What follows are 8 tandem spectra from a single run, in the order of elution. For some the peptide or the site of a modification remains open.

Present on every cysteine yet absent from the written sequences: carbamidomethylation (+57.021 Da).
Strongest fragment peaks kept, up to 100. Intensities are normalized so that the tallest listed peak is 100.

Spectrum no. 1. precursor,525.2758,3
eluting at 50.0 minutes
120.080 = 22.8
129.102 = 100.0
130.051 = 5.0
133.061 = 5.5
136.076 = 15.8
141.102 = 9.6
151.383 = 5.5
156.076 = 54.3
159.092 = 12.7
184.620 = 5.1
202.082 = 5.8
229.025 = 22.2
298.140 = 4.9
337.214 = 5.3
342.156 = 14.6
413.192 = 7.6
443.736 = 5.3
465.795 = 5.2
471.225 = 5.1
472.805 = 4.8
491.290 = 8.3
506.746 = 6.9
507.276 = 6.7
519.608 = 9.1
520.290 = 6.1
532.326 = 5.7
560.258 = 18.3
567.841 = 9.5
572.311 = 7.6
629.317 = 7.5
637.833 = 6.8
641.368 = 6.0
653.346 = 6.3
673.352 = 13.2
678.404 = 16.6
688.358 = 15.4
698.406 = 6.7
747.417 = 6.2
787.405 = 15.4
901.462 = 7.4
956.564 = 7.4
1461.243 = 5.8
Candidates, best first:
1) KTSNLENVKFAWH	99%
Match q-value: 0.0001
What each peak is: Imm-F 120.080; y1 156.076; b3^2+ 159.092; int. SN 202.082; y2 342.156; y3 413.192; b8^2+ 443.736; y8-H2O^2+ 506.746; precursor-NH3^3+ 519.608; y4 560.258; y9^2+ 572.311; y10^2+ 629.317; b6 673.352; y5 688.358; b7 787.405; y7 901.462

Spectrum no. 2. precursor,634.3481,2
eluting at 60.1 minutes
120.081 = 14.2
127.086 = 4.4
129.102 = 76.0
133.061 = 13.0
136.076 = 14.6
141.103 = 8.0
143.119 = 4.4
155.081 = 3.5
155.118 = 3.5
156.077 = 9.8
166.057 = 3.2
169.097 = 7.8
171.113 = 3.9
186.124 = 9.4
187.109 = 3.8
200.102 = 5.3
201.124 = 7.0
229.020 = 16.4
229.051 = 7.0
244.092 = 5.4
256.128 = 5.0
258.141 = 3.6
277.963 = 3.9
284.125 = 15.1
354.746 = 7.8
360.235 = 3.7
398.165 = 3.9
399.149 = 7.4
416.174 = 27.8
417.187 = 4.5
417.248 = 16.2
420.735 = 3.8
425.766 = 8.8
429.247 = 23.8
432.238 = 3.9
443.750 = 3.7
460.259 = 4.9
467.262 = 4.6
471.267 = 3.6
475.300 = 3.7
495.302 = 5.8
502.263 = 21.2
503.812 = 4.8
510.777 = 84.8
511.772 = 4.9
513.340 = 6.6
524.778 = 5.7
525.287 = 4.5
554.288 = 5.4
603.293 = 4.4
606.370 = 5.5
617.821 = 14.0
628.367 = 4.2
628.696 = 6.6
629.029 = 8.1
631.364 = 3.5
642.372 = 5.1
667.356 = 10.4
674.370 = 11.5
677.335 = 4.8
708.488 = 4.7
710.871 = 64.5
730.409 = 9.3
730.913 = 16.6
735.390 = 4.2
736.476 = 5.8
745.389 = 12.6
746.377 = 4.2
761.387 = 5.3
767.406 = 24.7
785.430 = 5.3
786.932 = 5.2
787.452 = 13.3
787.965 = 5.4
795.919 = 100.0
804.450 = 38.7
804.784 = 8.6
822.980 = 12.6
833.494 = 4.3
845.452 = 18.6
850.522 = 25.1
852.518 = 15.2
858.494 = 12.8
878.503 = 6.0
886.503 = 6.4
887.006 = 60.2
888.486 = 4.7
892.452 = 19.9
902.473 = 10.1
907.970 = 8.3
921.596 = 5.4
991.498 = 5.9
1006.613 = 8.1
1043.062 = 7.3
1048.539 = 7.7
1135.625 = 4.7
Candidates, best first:
1) KITGIEPLPGEN	90%
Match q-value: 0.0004
What each peak is: y1 133.061; y2-H2O 244.092; y4-H2O 398.165; y4-NH3 399.149; y4 416.174; b5 513.340; b6 642.372; b8 852.518; b10 1006.613; b11 1135.625

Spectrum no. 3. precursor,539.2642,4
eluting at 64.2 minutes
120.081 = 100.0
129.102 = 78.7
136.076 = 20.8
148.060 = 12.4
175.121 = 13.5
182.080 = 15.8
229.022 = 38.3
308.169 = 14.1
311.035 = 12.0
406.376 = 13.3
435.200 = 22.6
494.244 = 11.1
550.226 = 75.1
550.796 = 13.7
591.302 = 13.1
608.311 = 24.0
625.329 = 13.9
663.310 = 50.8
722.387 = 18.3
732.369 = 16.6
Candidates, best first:
1) KISGAEGTKLDDEFLDMER	90%
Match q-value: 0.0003
What each peak is: Imm-F 120.081; y1 175.121; y3 435.200; y4 550.226; b11^2+ 550.796; b12^2+ 608.311; b7-H2O 625.329; y5 663.310

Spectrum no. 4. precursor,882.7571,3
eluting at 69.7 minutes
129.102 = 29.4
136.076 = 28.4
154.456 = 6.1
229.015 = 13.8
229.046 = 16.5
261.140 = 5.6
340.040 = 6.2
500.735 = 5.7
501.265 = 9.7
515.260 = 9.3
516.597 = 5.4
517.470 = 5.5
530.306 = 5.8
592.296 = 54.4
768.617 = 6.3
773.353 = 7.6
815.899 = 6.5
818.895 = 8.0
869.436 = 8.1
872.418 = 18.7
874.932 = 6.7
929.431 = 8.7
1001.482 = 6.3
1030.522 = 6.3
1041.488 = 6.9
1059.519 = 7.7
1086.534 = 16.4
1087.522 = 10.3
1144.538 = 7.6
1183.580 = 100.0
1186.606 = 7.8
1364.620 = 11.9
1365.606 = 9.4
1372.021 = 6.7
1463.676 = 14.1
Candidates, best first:
1) KAENNSEVGASGYGVPGPTWDRGANL	90%
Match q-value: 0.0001
What each peak is: Imm-Y 136.076; b10^2+ 500.735; y9^2+ 515.260; y5 530.306; y11^2+ 592.296; b7 773.353; b8 872.418; b9 929.431; b20^2+ 1001.482; y10 1086.534; b11 1087.522; b12 1144.538; y11 1183.580; b14 1364.620; b15 1463.676

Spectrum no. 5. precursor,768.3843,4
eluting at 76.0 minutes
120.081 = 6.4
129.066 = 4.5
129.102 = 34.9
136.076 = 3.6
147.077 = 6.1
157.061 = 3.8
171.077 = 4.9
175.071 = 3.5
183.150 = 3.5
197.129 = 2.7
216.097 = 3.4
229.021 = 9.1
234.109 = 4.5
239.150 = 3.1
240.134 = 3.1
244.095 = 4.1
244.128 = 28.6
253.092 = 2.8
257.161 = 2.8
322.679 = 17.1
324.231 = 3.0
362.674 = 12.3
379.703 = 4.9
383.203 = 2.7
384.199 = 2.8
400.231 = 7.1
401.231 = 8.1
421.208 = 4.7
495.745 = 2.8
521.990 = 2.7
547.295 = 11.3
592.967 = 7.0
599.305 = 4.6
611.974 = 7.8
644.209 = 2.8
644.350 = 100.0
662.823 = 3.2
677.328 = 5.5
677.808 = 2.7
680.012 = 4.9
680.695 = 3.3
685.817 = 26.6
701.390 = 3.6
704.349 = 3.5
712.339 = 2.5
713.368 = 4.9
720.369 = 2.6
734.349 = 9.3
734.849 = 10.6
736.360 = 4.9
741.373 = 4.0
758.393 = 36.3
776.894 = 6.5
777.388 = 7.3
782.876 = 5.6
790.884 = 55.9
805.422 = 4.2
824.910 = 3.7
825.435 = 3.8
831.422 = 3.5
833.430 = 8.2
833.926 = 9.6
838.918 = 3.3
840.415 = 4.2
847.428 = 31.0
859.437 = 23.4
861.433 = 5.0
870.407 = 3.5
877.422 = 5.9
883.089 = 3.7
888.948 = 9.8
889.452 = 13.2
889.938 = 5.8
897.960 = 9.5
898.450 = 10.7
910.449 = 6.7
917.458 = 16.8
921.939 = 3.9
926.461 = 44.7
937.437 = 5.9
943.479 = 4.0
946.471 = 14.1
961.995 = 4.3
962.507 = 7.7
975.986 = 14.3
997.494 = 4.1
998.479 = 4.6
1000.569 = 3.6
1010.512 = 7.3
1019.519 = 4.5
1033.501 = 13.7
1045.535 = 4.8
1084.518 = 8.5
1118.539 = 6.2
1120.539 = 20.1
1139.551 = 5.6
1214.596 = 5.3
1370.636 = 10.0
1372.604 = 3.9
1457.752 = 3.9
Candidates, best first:
1) KQFCLQNAQHDPLLTGVSSSTNPFRPQ	99%
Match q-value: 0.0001
What each peak is: b2-H2O^2+ 120.081; y1-H2O 129.066; y1 147.077; int. SS-H2O 157.061; int. SS 175.071; int. TN 216.097; b2-H2O 239.150; b2-NH3 240.134; y2 244.128; int. HD 253.092; b2 257.161; y5^2+ 322.679; int. PLL 324.231; y6^2+ 379.703; y3-NH3 383.203; y3 400.231; int. PFR 401.231; b8^2+ 495.745; y4 547.295; y5 644.350; b18^3+ 680.012; b11^2+ 685.817; y25^4+ 704.349; b12^2+ 734.349; b12^2+ M+1 734.849; y26^4+ 736.360; y6-NH3 741.373; y6 758.393; b13^2+ 790.884; b14-NH3^2+ 838.918; b14^2+ 847.428; y7 859.437; b15-H2O^2+ 888.948; b15-H2O^2+ M+1 889.452; b15^2+ 897.960; b16-H2O^2+ 917.458; b16^2+ 926.461; y8 946.471; b17^2+ 975.986; b18-H2O^2+ 1010.512; b18^2+ 1019.519; y9 1033.501; b9 1118.539; y10 1120.539; b11 1370.636

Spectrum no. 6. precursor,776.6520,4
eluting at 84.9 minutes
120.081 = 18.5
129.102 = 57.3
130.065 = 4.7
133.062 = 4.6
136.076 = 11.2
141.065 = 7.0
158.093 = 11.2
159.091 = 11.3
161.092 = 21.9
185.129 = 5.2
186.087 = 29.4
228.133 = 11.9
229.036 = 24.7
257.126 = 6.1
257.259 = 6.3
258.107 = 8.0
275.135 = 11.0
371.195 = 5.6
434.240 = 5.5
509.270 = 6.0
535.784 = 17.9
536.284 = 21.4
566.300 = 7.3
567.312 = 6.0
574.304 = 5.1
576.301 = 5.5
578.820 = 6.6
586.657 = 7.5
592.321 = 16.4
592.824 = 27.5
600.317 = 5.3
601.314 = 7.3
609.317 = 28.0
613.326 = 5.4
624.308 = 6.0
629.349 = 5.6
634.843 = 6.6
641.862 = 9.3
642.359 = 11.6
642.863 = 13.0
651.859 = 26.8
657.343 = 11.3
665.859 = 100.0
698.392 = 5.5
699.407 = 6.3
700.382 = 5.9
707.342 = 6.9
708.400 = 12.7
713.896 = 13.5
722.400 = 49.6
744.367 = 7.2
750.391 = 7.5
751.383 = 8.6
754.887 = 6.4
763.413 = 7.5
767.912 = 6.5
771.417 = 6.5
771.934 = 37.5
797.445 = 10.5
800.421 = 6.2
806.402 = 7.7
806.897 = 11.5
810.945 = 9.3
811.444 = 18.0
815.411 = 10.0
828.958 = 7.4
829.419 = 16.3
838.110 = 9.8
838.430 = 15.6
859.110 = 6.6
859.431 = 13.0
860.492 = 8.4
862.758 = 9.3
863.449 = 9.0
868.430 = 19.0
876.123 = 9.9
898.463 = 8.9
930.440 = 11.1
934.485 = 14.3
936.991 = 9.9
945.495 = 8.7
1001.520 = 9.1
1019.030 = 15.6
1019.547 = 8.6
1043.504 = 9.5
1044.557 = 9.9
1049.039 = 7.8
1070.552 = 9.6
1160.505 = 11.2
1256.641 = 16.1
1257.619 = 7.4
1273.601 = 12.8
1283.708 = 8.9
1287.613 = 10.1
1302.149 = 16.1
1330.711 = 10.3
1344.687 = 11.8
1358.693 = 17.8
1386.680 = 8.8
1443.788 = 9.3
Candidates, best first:
1) KEAVRYINENLIVNTDELGRDCLINAA	99%
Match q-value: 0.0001
What each peak is: Imm-Y 136.076; y2 161.092; y3-H2O 257.126; y3-NH3 258.107; y3 275.135; y4-NH3 371.195; b15^3+ 586.657; b10-H2O^2+ 600.317; b10^2+ 609.317; b11-NH3^2+ 657.343; b11^2+ 665.859; b12-NH3^2+ 713.896; b12^2+ 722.400; b13-NH3^2+ 763.413; b13^2+ 771.934; b14^2+ 828.958; b7 860.492; b22^3+ 868.430; b16^2+ 936.991; b17^2+ 1001.520; b18-H2O^2+ 1049.039; b22^2+ 1302.149; b11 1330.711; b23^2+ 1358.693; b12 1443.788

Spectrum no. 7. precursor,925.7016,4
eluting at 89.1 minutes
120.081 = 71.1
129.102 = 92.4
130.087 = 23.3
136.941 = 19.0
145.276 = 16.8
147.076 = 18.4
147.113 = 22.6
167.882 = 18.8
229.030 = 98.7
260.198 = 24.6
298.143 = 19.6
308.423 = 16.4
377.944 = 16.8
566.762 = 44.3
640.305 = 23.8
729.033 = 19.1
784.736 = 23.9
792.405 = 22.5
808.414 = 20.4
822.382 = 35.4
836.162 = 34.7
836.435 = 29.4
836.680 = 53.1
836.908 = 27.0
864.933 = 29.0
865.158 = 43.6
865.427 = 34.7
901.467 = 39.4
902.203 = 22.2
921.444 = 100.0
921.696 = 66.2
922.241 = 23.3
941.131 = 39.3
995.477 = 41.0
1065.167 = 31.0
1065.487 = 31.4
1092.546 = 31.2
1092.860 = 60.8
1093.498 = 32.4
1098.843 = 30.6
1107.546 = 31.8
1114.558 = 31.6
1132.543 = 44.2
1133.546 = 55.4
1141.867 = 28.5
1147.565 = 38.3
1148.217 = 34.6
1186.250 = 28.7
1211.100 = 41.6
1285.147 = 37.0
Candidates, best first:
1) KDDNPNLPRLVRPEVDVMCTAFHDNEETFLK	60%
What each peak is: Imm-F 120.081; y1-H2O 129.102; y1-NH3 130.087; y1 147.113; y2 260.198; y9^2+ 566.762; y10^2+ 640.305; y29^4+ 864.933; precursor-NH3^4+ 921.444; precursor-NH3^4+ M+1 921.696; y8 995.477; y28^3+ 1114.558; y9 1132.543; y9 M+1 1133.546; b29^3+ 1147.565; b21^2+ 1211.100

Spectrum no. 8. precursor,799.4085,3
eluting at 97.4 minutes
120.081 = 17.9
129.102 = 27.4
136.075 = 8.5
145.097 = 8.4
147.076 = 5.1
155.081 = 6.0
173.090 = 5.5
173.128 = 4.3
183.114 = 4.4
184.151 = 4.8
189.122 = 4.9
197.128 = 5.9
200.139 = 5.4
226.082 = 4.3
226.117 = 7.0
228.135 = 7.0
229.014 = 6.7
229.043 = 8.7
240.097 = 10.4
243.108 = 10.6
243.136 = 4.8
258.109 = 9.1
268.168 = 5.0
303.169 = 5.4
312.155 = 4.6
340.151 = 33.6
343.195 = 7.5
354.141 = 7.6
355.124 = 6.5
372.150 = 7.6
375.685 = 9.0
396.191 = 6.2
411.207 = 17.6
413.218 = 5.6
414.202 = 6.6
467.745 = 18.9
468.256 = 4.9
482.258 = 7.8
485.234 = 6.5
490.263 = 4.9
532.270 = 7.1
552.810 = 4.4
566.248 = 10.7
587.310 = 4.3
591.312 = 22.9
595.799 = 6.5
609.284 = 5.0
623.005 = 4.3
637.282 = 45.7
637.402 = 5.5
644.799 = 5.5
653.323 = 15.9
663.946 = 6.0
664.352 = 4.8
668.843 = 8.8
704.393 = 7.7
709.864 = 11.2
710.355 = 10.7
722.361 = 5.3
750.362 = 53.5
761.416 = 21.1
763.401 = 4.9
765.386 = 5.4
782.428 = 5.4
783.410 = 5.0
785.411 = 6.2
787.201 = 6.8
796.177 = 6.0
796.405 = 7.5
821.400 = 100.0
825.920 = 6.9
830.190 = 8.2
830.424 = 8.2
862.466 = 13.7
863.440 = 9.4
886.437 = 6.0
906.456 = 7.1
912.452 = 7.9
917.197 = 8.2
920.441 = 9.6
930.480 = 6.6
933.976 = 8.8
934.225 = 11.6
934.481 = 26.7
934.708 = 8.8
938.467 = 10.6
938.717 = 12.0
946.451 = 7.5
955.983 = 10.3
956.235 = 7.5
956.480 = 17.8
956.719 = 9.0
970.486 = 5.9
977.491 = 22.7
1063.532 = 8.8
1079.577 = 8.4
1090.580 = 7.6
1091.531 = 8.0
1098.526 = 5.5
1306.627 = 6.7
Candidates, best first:
1) KDVPFFEGLEGSIDTGITVSRE	90%
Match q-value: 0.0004
What each peak is: Imm-F 120.081; b2-H2O 226.117; b3 343.195; y4 490.263; b5 587.310; y5 591.312; y6 704.393; b13^2+ 710.355; y7 761.416; y8 862.466; b7 863.440; b8 920.441; y18-NH3^2+ 970.486; y9 977.491; y10 1090.580; b12 1306.627

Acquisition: The material is from Homo sapiens. Protein digestion was performed with Lys-N. Measured on Orbitrap Eclipse (HCD).